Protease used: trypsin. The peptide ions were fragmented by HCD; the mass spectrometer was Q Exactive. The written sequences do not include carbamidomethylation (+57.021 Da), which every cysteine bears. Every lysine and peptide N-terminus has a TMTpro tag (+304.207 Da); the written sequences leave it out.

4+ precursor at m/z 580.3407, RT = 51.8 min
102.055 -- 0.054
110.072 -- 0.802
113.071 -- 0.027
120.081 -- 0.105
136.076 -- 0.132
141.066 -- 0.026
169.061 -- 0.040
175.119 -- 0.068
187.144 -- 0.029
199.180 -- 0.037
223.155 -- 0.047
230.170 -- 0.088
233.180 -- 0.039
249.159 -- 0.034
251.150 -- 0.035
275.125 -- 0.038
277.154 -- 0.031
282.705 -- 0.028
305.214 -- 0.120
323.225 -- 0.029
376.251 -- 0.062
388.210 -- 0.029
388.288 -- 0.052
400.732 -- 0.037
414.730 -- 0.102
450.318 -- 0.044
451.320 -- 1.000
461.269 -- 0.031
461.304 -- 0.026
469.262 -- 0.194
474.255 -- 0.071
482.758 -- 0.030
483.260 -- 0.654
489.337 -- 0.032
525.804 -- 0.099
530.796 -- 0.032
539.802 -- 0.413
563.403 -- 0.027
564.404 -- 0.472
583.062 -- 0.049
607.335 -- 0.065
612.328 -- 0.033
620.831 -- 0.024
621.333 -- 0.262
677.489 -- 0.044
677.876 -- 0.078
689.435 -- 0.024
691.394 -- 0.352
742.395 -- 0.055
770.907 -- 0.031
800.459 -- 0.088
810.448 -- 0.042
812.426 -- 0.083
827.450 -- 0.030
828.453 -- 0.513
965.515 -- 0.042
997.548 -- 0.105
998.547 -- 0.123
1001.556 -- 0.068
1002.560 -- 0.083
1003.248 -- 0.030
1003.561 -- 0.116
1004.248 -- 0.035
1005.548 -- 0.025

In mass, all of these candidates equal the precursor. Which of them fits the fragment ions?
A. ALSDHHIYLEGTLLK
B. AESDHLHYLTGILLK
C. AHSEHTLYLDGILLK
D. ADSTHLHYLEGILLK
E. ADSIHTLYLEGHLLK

ALSDHHIYLEGTLLK, labeled A. Counting the matched b and y ions gives 16 for A, 5 for B, 5 for C, 5 for D and 8 for E.

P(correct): 99%
Ion assignments: y1 = 451.320, immonium H = 110.072, b6 2+ = 483.260, b5 = 828.453, y2 = 564.404, b7 2+ = 539.802, b4 = 691.394, b8 2+ = 621.333, immonium Y = 136.076, whole tag = 305.214, b5 2+ = 414.730, a5 = 800.459, b12-H2O 2+ = 812.426, b9 2+ = 677.876, b6-H2O 2+ = 474.255, b1 = 376.251, b10 2+ = 742.395, immonium E = 102.055, HI-CO internal = 223.155, y3 = 677.489, b5-H2O = 810.448, b6 = 965.515, HH internal = 275.125, HI internal = 251.150, IY-CO internal = 249.159, b8-H2O 2+ = 612.328, b7-H2O 2+ = 530.796, b2 = 489.337, b11 2+ = 770.907, IY internal = 277.154, HHI internal = 388.210, y2 2+ = 282.705